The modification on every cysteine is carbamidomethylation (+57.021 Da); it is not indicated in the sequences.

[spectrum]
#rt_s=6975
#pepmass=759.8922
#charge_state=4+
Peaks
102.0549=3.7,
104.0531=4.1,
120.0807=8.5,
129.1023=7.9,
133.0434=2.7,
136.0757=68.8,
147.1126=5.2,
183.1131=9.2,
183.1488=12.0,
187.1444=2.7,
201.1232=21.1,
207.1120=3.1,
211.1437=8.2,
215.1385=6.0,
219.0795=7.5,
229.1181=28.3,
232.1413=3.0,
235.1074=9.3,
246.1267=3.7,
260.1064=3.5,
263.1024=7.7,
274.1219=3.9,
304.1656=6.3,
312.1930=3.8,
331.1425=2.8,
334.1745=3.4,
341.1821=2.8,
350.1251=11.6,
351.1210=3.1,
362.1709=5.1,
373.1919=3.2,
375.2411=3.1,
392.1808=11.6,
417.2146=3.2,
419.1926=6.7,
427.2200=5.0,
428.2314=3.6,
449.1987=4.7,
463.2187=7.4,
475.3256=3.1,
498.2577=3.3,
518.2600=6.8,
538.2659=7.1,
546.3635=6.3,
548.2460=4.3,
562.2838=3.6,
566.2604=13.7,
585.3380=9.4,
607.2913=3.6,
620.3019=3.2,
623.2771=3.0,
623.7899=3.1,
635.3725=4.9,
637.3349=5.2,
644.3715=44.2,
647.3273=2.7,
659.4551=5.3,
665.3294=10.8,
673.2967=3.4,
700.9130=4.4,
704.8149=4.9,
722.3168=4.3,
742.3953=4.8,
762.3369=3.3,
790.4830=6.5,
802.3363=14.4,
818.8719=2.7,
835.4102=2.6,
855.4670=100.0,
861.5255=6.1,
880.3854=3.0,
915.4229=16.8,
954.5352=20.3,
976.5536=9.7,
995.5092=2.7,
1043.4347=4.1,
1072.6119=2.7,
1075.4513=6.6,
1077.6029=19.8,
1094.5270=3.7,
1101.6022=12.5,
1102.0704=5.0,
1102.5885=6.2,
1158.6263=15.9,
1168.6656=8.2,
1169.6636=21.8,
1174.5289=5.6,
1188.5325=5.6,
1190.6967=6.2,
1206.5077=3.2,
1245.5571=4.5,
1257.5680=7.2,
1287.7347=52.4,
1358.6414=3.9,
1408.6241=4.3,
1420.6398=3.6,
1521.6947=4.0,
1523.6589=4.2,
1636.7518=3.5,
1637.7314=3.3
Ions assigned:
136.0757	imm Y
1287.7347	y12
644.3715	y12++
229.1181	b2
201.1232	a2
1077.6029	y10
915.4229	b16-NH3++
392.1808	b3
976.5536	y9
129.1023	y1-H2O
463.2187	b4
790.4830	y7
546.3635	y5
1190.6967	y11
861.5255	y8
659.4551	y6
147.1126	y1
427.2200	internal-PLTD
635.3725	y12-H2O++
700.9130	y13++
722.3168	b6
104.0531	imm M
312.1930	internal-PLT
102.0549	imm E
562.2838	b5
1636.7518	b14
673.2967	internal-PDKCTA
334.1745	internal-YAV
498.2577	internal-PLTDA
373.1919	internal-VCL
475.3256	y4
341.1821	internal-PDK
331.1425	internal-AVC
818.8719	b14++
133.0434	imm C(cam)
835.4102	b7
Candidates:
* LDYAVCLPDKCTAEIPLTDAMIASLKK 0.99
Mods: only the fixed ones | Formula: C133H222N32O42S3 | Mass error: +0.5 ppm | Cleavages seen: 17 of 26 | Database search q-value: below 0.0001 | Measured neutral mass: 3035.540 Da | Order not shown by the fragments: L1-D2, P8-E14, S24-K26
Probable second peptide in the scan: FDVGFVPAENLVGR, 2+, precursor 760.40. Ions: y2 232.1413, b2 263.1024, b3 362.1709, b4 419.1926, b5 566.2604, b6 665.3294, y8 855.4670, y9 954.5352, y10 1101.6022, y11 1158.6263

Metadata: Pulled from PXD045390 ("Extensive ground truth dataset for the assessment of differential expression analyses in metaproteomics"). Digestion enzyme: trypsin. Acquired on Orbitrap Exploris 480 with HCD.